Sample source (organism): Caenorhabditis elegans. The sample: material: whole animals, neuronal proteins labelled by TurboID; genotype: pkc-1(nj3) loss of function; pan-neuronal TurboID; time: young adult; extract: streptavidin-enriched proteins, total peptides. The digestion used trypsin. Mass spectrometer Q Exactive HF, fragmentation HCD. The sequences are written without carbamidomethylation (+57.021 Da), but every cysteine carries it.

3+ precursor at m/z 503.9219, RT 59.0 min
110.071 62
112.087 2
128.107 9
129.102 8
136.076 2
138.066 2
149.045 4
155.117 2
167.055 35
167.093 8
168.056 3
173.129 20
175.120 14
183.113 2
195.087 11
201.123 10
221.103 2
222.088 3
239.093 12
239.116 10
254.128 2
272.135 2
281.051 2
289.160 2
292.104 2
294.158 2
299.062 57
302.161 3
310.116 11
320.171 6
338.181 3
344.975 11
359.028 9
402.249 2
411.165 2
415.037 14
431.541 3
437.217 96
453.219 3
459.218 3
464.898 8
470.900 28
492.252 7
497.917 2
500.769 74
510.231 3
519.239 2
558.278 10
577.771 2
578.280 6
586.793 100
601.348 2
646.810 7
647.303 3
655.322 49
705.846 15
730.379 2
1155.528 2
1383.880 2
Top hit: VTHGDNREQALNR, 99%
Elemental formula: C60H100N24O22
Calculated mass: 1508.7444 Da
Mass error: -0.4 ppm
Share of listed intensity explained: 74%
Cleavages seen: 11 of 12
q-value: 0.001
From protein: Propionyl-CoA carboxylase alpha chain, mitochondrial (pcca-1, Q19842)
Protein positions: 439-451
Measured neutral mass: 1508.744 Da
Termini: one end was not made by the enzyme
Residues the ladder does not order: N6-R7
Fragment ions:
110.071 62 Imm-H
112.087 2 Imm-R-NH3
128.107 9 n/a
129.102 8 n/a
136.076 2 n/a
138.066 2 n/a
149.045 4 n/a
155.117 2 n/a
167.055 35 n/a
167.093 8 int(HG-CO)
168.056 3 n/a
173.129 20 a2+
175.120 14 y1+
183.113 2 b2-H2O+
195.087 11 int(HG)
201.123 10 b2+
221.103 2 int(TH-H2O)
222.088 3 n/a
239.093 12 n/a
239.116 10 int(TH)
254.128 2 n/a
272.135 2 y2-NH3+
281.051 2 n/a
289.160 2 y2+
292.104 2 n/a
294.158 2 n/a
299.062 57 n/a
302.161 3 n/a
310.116 11 int(HGD)
320.171 6 b3-H2O+
338.181 3 b3+
344.975 11 n/a
359.028 9 n/a
402.249 2 y3+
411.165 2 int(THGD)
415.037 14 n/a
431.541 3 n/a
437.217 96 y11+++
453.219 3 n/a
459.218 3 n/a
464.898 8 n/a
470.900 28 y12+++
492.252 7 y8-NH3++
497.917 2 prec-H2O+++
500.769 74 y8++
510.231 3 b5+
519.239 2 b9++
558.278 10 y9++
577.771 2 n/a
578.280 6 y10-NH3++
586.793 100 y10++
601.348 2 y5+
646.810 7 y11-NH3++
647.303 3 n/a
655.322 49 y11++
705.846 15 y12++
730.379 2 y6+
1155.528 2 n/a
1383.880 2 n/a